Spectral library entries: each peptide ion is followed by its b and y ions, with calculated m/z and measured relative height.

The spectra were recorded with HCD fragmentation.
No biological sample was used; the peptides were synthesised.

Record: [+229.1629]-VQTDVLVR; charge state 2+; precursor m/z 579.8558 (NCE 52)
175.119 (int. 799)[y1] 274.187 (int. 100)[y2] 329.239 (int. 390)[b1] 387.271 (int. 70)[y3] 457.297 (int. 250)[b2] 486.340 (int. 300)[y4] 558.345 (int. 100)[b3] 601.367 (int. 100)[y5]
673.372 (int. 999)[b4] 702.414 (int. 20)[y6] 772.440 (int. 80)[b5]

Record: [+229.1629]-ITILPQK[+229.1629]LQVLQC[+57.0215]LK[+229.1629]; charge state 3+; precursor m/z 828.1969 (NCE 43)
343.254 (int. 739)[b1] 376.276 (int. 509)[y1] 444.302 (int. 999)[b2] 489.360 (int. 230)[y2] 557.386 (int. 819)[b3] 626.923 (int. 220)[b7++] 649.390 (int. 290)[y3] 670.470 (int. 649)[b4]
683.465 (int. 150)[b8++] 747.495 (int. 210)[b9++] 777.449 (int. 200)[y4] 794.505 (int. 30)[y9++] 797.029 (int. 80)[b10++] 853.571 (int. 40)[b11++] 890.533 (int. 230)[y5] 895.581 (int. 120)[b6]
907.060 (int. 90)[y11++] 917.600 (int. 20)[b12++] 963.602 (int. 40)[y12++] 989.602 (int. 90)[y6] 1117.660 (int. 70)[y7] 1230.744 (int. 50)[y8] 1813.113 (int. 20)[y11]

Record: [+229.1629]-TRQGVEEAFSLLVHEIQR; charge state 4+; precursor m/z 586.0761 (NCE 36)
175.119 (int. 150)[y1] 244.163 (int. 20)[b2++] 303.178 (int. 30)[y2] 341.685 (int. 490)[y5++] 391.219 (int. 110)[y6++] 416.262 (int. 170)[y3] 447.761 (int. 40)[y7++] 450.759 (int. 50)[b6++]
504.303 (int. 10)[y8++] 515.280 (int. 110)[b7++] 545.304 (int. 400)[y4] 547.819 (int. 10)[y9++] 550.799 (int. 290)[b8++] 599.667 (int. 30)[b14+++] 624.333 (int. 350)[b9++] 642.681 (int. 40)[b15+++]
667.849 (int. 999)[b10++] 680.376 (int. 10)[b16+++] 682.363 (int. 669)[y5] 724.391 (int. 659)[b11++] 771.467 (int. 10)[b5] 780.933 (int. 360)[b12++] 781.432 (int. 619)[y6] 785.915 (int. 10)[y13++]
830.467 (int. 120)[b13++] 894.516 (int. 130)[y7] 1007.600 (int. 30)[y8] 1094.632 (int. 20)[y9] 1100.590 (int. 30)[b8] 1247.658 (int. 10)[b9] 1334.690 (int. 40)[b10] 1447.774 (int. 30)[b11]

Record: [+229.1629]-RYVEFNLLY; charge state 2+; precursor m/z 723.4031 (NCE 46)
182.081 (int. 180)[y1] 295.165 (int. 60)[y2] 386.271 (int. 340)[b1] 389.226 (int. 999)[b4++] 462.761 (int. 280)[b5++] 519.782 (int. 659)[b6++] 549.335 (int. 100)[b2] 576.324 (int. 40)[b7++]
648.403 (int. 120)[b3] 777.446 (int. 849)[b4] 924.514 (int. 280)[b5] 1038.557 (int. 839)[b6]

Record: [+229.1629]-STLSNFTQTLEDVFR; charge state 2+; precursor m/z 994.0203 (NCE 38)
175.119 (int. 490)[y1] 317.202 (int. 340)[b1] 322.187 (int. 130)[y2] 418.250 (int. 430)[b2] 421.256 (int. 999)[y3] 531.334 (int. 360)[b3] 536.283 (int. 290)[y4] 618.366 (int. 190)[b4]
665.325 (int. 70)[y5] 732.409 (int. 330)[b5] 778.409 (int. 70)[y6] 879.477 (int. 330)[b6] 980.525 (int. 160)[b7] 1007.516 (int. 70)[y8] 1108.584 (int. 250)[b8] 1209.631 (int. 90)[b9]
1255.632 (int. 70)[y10] 1369.675 (int. 90)[y11] 1456.707 (int. 150)[y12] 1566.785 (int. 60)[b12] 1569.791 (int. 60)[y13] 1670.838 (int. 40)[y14]

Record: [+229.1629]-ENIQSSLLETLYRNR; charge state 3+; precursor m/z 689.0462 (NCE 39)
175.119 (int. 705)[y1] 289.162 (int. 294)[y2] 359.213 (int. 353)[b1] 361.209 (int. 118)[y5++] 411.733 (int. 705)[y6++] 445.263 (int. 118)[y3] 473.256 (int. 999)[b2] 476.254 (int. 59)[y7++]
532.796 (int. 118)[y8++] 586.340 (int. 823)[b3] 589.338 (int. 118)[y9++] 608.326 (int. 118)[y4] 632.854 (int. 118)[y10++] 676.370 (int. 118)[y11++] 714.398 (int. 411)[b4] 721.410 (int. 59)[y5]
740.399 (int. 118)[y12++] 796.941 (int. 59)[y13++] 801.430 (int. 235)[b5] 822.458 (int. 176)[y6] 853.963 (int. 294)[y14++] 888.462 (int. 470)[b6] 888.988 (int. 59)[b13++] 946.010 (int. 235)[b14++]
951.501 (int. 118)[y7] 1001.547 (int. 294)[b7] 1064.585 (int. 59)[y8] 1114.631 (int. 59)[b8]

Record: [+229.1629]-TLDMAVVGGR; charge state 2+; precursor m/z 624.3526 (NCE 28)
175.119 (int. 240)[y1] 232.140 (int. 30)[y2] 289.162 (int. 80)[y3] 331.218 (int. 290)[b1] 388.230 (int. 90)[y4] 444.302 (int. 110)[b2] 487.299 (int. 40)[y5] 558.336 (int. 110)[y6]
559.329 (int. 999)[b3] 689.376 (int. 779)[y7] 690.369 (int. 290)[b4] 761.406 (int. 190)[b5] 804.403 (int. 110)[y8] 860.475 (int. 220)[b6] 917.487 (int. 120)[y9] 959.543 (int. 110)[b7]
1016.565 (int. 40)[b8] 1073.586 (int. 60)[b9]

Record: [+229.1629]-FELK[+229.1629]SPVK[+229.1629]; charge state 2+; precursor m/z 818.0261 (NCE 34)
376.276 (int. 879)[y1] 377.239 (int. 370)[b1] 475.344 (int. 90)[y2] 488.815 (int. 70)[b4++] 506.281 (int. 999)[b2] 508.847 (int. 80)[y5++] 532.331 (int. 90)[b5++] 565.389 (int. 150)[y6++]
572.397 (int. 999)[y3] 580.858 (int. 20)[b6++] 619.365 (int. 410)[b3] 629.910 (int. 90)[y7++] 630.392 (int. 90)[b7++] 659.429 (int. 759)[y4] 976.623 (int. 669)[b4] 1016.687 (int. 200)[y5]
1063.655 (int. 380)[b5] 1129.771 (int. 140)[y6] 1160.708 (int. 30)[b6] 1258.813 (int. 110)[y7] 1259.776 (int. 180)[b7]

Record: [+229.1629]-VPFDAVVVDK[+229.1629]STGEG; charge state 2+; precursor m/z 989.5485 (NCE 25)
329.239 (int. 999)[b1] 573.360 (int. 20)[b3] 688.387 (int. 300)[b4] 759.424 (int. 40)[b5] 764.961 (int. 40)[b10++] 807.441 (int. 210)[y6] 825.433 (int. 90)[y14++] 858.492 (int. 50)[b6]
859.000 (int. 50)[b12++] 887.511 (int. 30)[b13++] 922.468 (int. 80)[y7] 952.032 (int. 120)[b14++] 957.561 (int. 70)[b7] 1021.536 (int. 80)[y8] 1056.629 (int. 40)[b8] 1120.605 (int. 70)[y9]
1171.656 (int. 100)[b9] 1219.673 (int. 20)[y10] 1290.710 (int. 160)[y11] 1649.858 (int. 200)[y14]

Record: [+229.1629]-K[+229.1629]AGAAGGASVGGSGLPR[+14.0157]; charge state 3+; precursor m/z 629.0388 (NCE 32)
189.135 (int. 490)[y1] 286.187 (int. 150)[y2] 329.736 (int. 80)[b2++] 378.722 (int. 70)[y8++] 393.766 (int. 350)[b4++] 429.284 (int. 400)[b5++] 457.795 (int. 310)[b6++] 486.306 (int. 320)[b7++]
521.824 (int. 689)[b8++] 565.340 (int. 959)[b9++] 587.428 (int. 70)[b1] 600.346 (int. 250)[y6] 614.874 (int. 390)[b10++] 643.385 (int. 190)[b11++] 657.368 (int. 999)[y7] 743.923 (int. 290)[b14++]
756.436 (int. 190)[y8] 800.465 (int. 280)[b15++] 843.468 (int. 250)[y9] 1028.548 (int. 130)[y12]

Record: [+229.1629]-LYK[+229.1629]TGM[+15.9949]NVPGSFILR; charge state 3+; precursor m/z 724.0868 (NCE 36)
175.119 (int. 370)[y1] 288.203 (int. 30)[y2] 343.254 (int. 190)[b1] 395.235 (int. 60)[y7++] 401.287 (int. 20)[y3] 432.291 (int. 100)[b3++] 482.815 (int. 90)[b4++] 506.318 (int. 80)[b2]
511.326 (int. 140)[b5++] 548.355 (int. 30)[y4] 584.844 (int. 60)[b6++] 635.388 (int. 20)[y5] 641.865 (int. 290)[b7++] 691.399 (int. 290)[b8++] 692.409 (int. 130)[y6] 768.436 (int. 20)[b10++]
789.462 (int. 999)[y7] 811.952 (int. 80)[b11++] 832.971 (int. 20)[y13++] 885.487 (int. 60)[b12++] 888.530 (int. 110)[y8] 914.503 (int. 50)[y14++] 942.029 (int. 40)[b13++] 998.571 (int. 50)[b14++]
1002.573 (int. 140)[y9] 1021.645 (int. 20)[b5] 1206.630 (int. 20)[y11] 1307.678 (int. 20)[y12] 1381.791 (int. 20)[b8]

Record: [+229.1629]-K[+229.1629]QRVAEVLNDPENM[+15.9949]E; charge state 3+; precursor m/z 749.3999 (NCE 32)
295.096 (int. 80)[y2] 409.139 (int. 50)[y3] 436.298 (int. 20)[b3++] 585.872 (int. 110)[b6++] 635.234 (int. 60)[y5] 635.406 (int. 80)[b7++] 691.948 (int. 90)[b8++] 748.969 (int. 200)[b9++]
806.483 (int. 999)[b10++] 855.009 (int. 20)[b11++] 919.530 (int. 140)[b12++] 976.552 (int. 70)[b13++]

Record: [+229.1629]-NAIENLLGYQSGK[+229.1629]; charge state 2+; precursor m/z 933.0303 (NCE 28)
344.213 (int. 260)[b1] 376.276 (int. 170)[y1] 415.250 (int. 579)[b2] 433.297 (int. 320)[y2] 520.329 (int. 460)[y3] 528.334 (int. 490)[b3] 648.388 (int. 490)[y4] 657.377 (int. 430)[b4]
771.420 (int. 270)[b5] 811.451 (int. 260)[y5] 868.473 (int. 999)[y6] 884.504 (int. 480)[b6] 981.557 (int. 470)[y7] 997.588 (int. 430)[b7] 1054.609 (int. 80)[b8] 1094.641 (int. 140)[y8]
1208.684 (int. 210)[y9] 1217.673 (int. 70)[b9] 1337.726 (int. 210)[y10] 1345.731 (int. 80)[b10]